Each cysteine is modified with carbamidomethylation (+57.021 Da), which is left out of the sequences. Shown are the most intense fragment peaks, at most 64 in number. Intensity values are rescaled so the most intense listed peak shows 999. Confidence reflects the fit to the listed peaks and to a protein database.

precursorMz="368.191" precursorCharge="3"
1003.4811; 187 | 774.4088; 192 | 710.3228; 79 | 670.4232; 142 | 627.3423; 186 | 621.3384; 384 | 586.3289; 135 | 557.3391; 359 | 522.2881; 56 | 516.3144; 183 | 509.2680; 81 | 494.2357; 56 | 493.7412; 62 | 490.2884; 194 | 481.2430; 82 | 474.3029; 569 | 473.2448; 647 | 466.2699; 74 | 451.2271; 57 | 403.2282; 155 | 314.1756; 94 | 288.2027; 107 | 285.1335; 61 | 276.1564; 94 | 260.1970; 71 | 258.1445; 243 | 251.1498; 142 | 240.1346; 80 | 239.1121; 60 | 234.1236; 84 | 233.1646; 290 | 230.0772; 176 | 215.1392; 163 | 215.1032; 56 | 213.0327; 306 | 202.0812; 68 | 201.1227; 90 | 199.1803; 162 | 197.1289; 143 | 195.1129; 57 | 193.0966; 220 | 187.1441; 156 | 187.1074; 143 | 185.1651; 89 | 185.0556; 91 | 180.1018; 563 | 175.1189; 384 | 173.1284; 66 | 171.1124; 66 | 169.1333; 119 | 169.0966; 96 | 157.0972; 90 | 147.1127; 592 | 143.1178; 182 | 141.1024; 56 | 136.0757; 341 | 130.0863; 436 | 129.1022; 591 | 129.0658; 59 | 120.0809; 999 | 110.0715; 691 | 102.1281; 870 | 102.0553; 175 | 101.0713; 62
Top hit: VDNFHTIEK (confidence 0.99)
Mods: none
Calculated monoisotopic mass: 1101.5455 Da
Intensity explained: 37%
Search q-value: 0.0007
Neutral mass: 1101.551 Da
Annotation:
102.06	imm E
110.07	imm H
120.08	imm F
129.10	y1-H2O
130.09	y1-NH3
147.11	y1
187.11	a2
215.10	b2
258.14	y2-H2O
276.16	y2
314.18	y5++
481.24	int HTIE
490.29	y4
493.74	y8-NH3++
627.34	y5
774.41	y6
1003.48	y8

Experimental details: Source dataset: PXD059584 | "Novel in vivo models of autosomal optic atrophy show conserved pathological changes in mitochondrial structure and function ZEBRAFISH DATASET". Source species: Danio rerio. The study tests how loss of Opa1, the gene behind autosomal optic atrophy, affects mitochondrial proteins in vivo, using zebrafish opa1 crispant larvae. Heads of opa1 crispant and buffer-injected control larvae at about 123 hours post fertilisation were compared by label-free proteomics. Recorded for this sample: material: larval heads. For digestion, trypsin was used. Measured on Q Exactive. The peak lists were processed by MaxQuant, which moves fragments of known charge to their 1+ m/z.